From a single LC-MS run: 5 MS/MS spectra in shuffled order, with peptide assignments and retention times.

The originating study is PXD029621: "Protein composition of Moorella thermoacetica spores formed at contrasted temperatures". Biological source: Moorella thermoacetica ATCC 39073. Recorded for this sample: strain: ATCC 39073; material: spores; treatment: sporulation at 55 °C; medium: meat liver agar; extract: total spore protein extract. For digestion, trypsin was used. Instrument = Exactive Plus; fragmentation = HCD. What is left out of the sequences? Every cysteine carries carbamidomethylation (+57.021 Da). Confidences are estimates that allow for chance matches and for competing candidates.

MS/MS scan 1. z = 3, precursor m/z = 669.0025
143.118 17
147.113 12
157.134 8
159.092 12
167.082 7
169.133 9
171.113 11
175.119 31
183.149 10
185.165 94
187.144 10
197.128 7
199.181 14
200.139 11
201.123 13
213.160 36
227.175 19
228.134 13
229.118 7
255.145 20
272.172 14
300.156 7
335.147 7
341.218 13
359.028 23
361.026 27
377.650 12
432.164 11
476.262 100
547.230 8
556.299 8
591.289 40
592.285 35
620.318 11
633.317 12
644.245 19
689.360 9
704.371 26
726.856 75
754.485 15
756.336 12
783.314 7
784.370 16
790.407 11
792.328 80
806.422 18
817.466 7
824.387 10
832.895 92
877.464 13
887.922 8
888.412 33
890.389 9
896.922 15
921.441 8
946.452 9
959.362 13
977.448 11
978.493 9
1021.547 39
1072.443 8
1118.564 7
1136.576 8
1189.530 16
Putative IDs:
1. LARPDCRDGFLLDGFPR (good, 90%)
Assignments:
143.118 17 ?
147.113 12 ?
157.134 8 a2
159.092 12 ?
167.082 7 ?
169.133 9 ?
171.113 11 ?
175.119 31 y1
183.149 10 ?
185.165 94 ?
187.144 10 ?
197.128 7 ?
199.181 14 ?
200.139 11 ?
201.123 13 ?
213.160 36 ?
227.175 19 ?
228.134 13 ?
229.118 7 ?
255.145 20 y2-NH3
272.172 14 y2
300.156 7 ?
335.147 7 ?
341.218 13 ?
359.028 23 ?
361.026 27 ?
377.650 12 ?
432.164 11 int(DCR)
476.262 100 y4
547.230 8 ?
556.299 8 ?
591.289 40 y5
592.285 35 ?
620.318 11 ?
633.317 12 ?
644.245 19 int(PDCRD)
689.360 9 ?
704.371 26 y6
726.856 75 y12++
754.485 15 ?
756.336 12 ?
783.314 7 ?
784.370 16 y13++
790.407 11 ?
792.328 80 ?
806.422 18 ?
817.466 7 ?
824.387 10 y14-NH3++
832.895 92 y14++
877.464 13 ?
887.922 8 ?
888.412 33 ?
890.389 9 ?
896.922 15 ?
921.441 8 ?
946.452 9 ?
959.362 13 ?
977.448 11 ?
978.493 9 ?
1021.547 39 y9
1072.443 8 ?
1118.564 7 y10-H2O
1136.576 8 y10
1189.530 16 ?
tR = 61.9 min

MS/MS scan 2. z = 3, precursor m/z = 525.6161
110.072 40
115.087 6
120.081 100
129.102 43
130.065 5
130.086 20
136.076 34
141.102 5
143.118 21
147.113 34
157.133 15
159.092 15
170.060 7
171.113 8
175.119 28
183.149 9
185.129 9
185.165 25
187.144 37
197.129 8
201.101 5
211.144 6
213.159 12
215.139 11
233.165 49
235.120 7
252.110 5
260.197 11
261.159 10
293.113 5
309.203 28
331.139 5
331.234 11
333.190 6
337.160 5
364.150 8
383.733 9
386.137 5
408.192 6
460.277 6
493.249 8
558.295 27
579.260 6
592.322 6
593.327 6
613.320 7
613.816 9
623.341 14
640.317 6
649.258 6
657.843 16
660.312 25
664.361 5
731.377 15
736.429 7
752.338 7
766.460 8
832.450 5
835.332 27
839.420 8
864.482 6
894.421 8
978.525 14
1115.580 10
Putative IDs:
1. LFAQHNQIYEAIK (firm, 99%)
Assignments:
110.072 40 immonium H
115.087 6 ?
120.081 100 immonium F
129.102 43 y1-H2O
130.065 5 ?
130.086 20 y1-NH3
136.076 34 immonium Y
141.102 5 ?
143.118 21 ?
147.113 34 y1
157.133 15 int(AI-CO)
159.092 15 ?
170.060 7 ?
171.113 8 ?
175.119 28 ?
183.149 9 ?
185.129 9 int(AI)
185.165 25 ?
187.144 37 ?
197.129 8 ?
201.101 5 ?
211.144 6 ?
213.159 12 ?
215.139 11 ?
233.165 49 a2
235.120 7 ?
252.110 5 int(HN)
260.197 11 y2
261.159 10 b2
293.113 5 int(YE)
309.203 28 ?
331.139 5 ?
331.234 11 y3
333.190 6 ?
337.160 5 int(AQH)
364.150 8 int(YEA)
383.733 9 ?
386.137 5 ?
408.192 6 ?
460.277 6 y4
493.249 8 int(HNQI)
558.295 27 ?
579.260 6 ?
592.322 6 ?
593.327 6 ?
613.320 7 y10-H2O++
613.816 9 y10-NH3++
623.341 14 y5
640.317 6 ?
649.258 6 ?
657.843 16 y11++
660.312 25 ?
664.361 5 ?
731.377 15 y12++
736.429 7 y6
752.338 7 ?
766.460 8 ?
832.450 5 ?
835.332 27 ?
839.420 8 b7
864.482 6 y7
894.421 8 ?
978.525 14 y8
1115.580 10 ?
tR = 43.7 min

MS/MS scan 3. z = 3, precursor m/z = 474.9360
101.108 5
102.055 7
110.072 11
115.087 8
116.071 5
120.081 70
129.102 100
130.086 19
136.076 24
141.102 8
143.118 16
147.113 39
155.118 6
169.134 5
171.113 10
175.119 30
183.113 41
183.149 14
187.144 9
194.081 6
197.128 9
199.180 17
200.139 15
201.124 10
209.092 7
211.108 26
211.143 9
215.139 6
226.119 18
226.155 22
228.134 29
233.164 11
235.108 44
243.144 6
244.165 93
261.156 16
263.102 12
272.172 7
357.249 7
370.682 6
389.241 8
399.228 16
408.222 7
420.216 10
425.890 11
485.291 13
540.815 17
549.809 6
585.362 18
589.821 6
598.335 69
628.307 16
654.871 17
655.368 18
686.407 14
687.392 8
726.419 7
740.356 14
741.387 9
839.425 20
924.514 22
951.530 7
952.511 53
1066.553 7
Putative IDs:
1. LNPELRDEVLPK (firm, 99%)
Assignments:
101.108 5 immonium K
102.055 7 immonium E
110.072 11 ?
115.087 8 ?
116.071 5 ?
120.081 70 ?
129.102 100 y1-H2O
130.086 19 y1-NH3
136.076 24 ?
141.102 8 ?
143.118 16 ?
147.113 39 y1
155.118 6 ?
169.134 5 ?
171.113 10 ?
175.119 30 ?
183.113 41 ?
183.149 14 ?
187.144 9 ?
194.081 6 ?
197.128 9 ?
199.180 17 ?
200.139 15 a2
201.124 10 ?
209.092 7 ?
211.108 26 b2-NH3
211.143 9 ?
215.139 6 ?
226.119 18 ?
226.155 22 y2-H2O
228.134 29 b2
233.164 11 ?
235.108 44 ?
243.144 6 ?
244.165 93 y2
261.156 16 ?
263.102 12 ?
272.172 7 ?
357.249 7 y3
370.682 6 ?
389.241 8 ?
399.228 16 y10+++
408.222 7 ?
420.216 10 ?
425.890 11 ?
485.291 13 y8++
540.815 17 ?
549.809 6 y9++
585.362 18 y5
589.821 6 y10-NH3++
598.335 69 y10++
628.307 16 ?
654.871 17 ?
655.368 18 ?
686.407 14 ?
687.392 8 ?
726.419 7 ?
740.356 14 int(PELRDE)
741.387 9 ?
839.425 20 ?
924.514 22 ?
951.530 7 ?
952.511 53 ?
1066.553 7 b9
tR = 40.2 min

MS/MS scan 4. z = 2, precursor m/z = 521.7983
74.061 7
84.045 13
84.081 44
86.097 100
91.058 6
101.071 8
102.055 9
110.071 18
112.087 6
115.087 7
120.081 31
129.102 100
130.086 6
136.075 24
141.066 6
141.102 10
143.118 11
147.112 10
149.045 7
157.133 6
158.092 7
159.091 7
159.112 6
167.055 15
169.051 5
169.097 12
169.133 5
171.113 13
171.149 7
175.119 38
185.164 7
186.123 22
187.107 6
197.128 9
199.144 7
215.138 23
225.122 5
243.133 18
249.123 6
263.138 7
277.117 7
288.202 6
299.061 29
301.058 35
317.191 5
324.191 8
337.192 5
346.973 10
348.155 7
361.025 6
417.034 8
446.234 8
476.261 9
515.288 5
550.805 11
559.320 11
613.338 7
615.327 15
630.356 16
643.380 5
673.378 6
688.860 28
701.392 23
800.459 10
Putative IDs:
1. ELVAALEAAR (firm, 99%)
Assignments:
74.061 7 ?
84.045 13 immonium E-H2O
84.081 44 ?
86.097 100 immonium L/I
91.058 6 ?
101.071 8 ?
102.055 9 a1
110.071 18 ?
112.087 6 immonium R-NH3
115.087 7 ?
120.081 31 ?
129.102 100 ?
130.086 6 ?
136.075 24 ?
141.066 6 ?
141.102 10 ?
143.118 11 ?
147.112 10 ?
149.045 7 ?
157.133 6 ?
158.092 7 y1-NH3
159.091 7 ?
159.112 6 ?
167.055 15 ?
169.051 5 ?
169.097 12 ?
169.133 5 ?
171.113 13 ?
171.149 7 ?
175.119 38 y1
185.164 7 ?
186.123 22 ?
187.107 6 ?
197.128 9 ?
199.144 7 ?
215.138 23 a2
225.122 5 b2-H2O
243.133 18 b2
249.123 6 ?
263.138 7 ?
277.117 7 ?
288.202 6 ?
299.061 29 ?
301.058 35 ?
317.191 5 y3
324.191 8 b3-H2O
337.192 5 ?
346.973 10 ?
348.155 7 ?
361.025 6 ?
417.034 8 ?
446.234 8 y4
476.261 9 ?
515.288 5 ?
550.805 11 ?
559.320 11 y5
613.338 7 ?
615.327 15 ?
630.356 16 y6
643.380 5 ?
673.378 6 ?
688.860 28 ?
701.392 23 y7
800.459 10 y8
tR = 46.5 min

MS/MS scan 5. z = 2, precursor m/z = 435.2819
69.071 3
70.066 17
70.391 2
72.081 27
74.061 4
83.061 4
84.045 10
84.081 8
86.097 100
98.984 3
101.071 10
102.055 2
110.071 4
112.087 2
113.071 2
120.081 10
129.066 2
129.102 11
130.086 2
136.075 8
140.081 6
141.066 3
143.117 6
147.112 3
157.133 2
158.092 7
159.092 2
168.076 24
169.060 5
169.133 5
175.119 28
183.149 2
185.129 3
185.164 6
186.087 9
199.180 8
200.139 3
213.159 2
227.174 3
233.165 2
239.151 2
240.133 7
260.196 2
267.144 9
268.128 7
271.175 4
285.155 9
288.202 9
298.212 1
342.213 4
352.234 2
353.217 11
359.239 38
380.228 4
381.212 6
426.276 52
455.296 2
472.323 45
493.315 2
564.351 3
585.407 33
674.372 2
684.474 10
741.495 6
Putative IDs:
1. QGVIIALR (firm, 99%)
Assignments:
69.071 3 ?
70.066 17 ?
70.391 2 ?
72.081 27 immonium V
74.061 4 ?
83.061 4 ?
84.045 10 immonium Q-NH3
84.081 8 ?
86.097 100 immonium L/I
98.984 3 ?
101.071 10 a1
102.055 2 ?
110.071 4 ?
112.087 2 immonium R-NH3
113.071 2 ?
120.081 10 ?
129.066 2 ?
129.102 11 ?
130.086 2 ?
136.075 8 ?
140.081 6 ?
141.066 3 ?
143.117 6 ?
147.112 3 ?
157.133 2 int(IA-CO)
158.092 7 a2
159.092 2 ?
168.076 24 b2-H2O
169.060 5 b2-NH3
169.133 5 ?
175.119 28 y1
183.149 2 ?
185.129 3 int(IA)
185.164 6 int(VI-CO)
186.087 9 b2
199.180 8 int(II-CO)
200.139 3 ?
213.159 2 int(VI)
227.174 3 int(II)
233.165 2 ?
239.151 2 ?
240.133 7 ?
260.196 2 ?
267.144 9 b3-H2O
268.128 7 b3-NH3
271.175 4 y2-NH3
285.155 9 b3
288.202 9 y2
298.212 1 int(IIA)
342.213 4 y3-NH3
352.234 2 ?
353.217 11 ?
359.239 38 y3
380.228 4 b4-H2O
381.212 6 b4-NH3
426.276 52 parent-H2O++
455.296 2 y4-NH3
472.323 45 y4
493.315 2 b5-H2O
564.351 3 b6-H2O
585.407 33 y5
674.372 2 ?
684.474 10 y6
741.495 6 y7
tR = 46.2 min